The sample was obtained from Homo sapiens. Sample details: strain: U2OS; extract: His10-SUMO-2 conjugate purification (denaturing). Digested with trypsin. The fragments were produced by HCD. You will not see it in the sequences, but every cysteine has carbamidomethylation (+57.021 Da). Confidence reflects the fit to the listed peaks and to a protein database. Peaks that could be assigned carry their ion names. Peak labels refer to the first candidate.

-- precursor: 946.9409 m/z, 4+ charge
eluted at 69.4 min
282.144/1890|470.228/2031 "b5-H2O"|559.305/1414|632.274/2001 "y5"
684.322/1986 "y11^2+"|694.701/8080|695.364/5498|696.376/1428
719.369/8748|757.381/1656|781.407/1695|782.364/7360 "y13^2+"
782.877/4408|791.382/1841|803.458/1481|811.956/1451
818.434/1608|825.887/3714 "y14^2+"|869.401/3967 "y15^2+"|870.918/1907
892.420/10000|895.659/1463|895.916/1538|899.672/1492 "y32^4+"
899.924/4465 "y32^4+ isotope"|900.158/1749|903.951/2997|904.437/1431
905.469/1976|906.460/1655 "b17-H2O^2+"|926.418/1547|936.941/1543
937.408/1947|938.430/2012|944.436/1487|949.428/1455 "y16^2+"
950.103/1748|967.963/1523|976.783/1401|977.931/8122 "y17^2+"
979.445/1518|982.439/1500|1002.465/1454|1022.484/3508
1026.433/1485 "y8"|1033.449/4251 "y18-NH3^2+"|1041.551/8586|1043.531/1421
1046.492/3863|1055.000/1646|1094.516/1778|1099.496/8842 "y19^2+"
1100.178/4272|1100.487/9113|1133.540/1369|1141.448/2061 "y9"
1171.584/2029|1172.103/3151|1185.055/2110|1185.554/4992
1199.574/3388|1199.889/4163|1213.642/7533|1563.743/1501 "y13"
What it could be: {"STPTTPQGKPETTFLDQGCSSPVLIDCPHPNCNK with an M+1 precursor": "85%"}
Mods: only the fixed ones
Share of listed intensity explained: 28%
Organism: Homo sapiens
Neutral mass: 3783.734 Da (M+1 peak)
Residues the ladder does not order: S1-T2, P3-L15, D16-Q17, P22-V23, C27-H29, P30-K34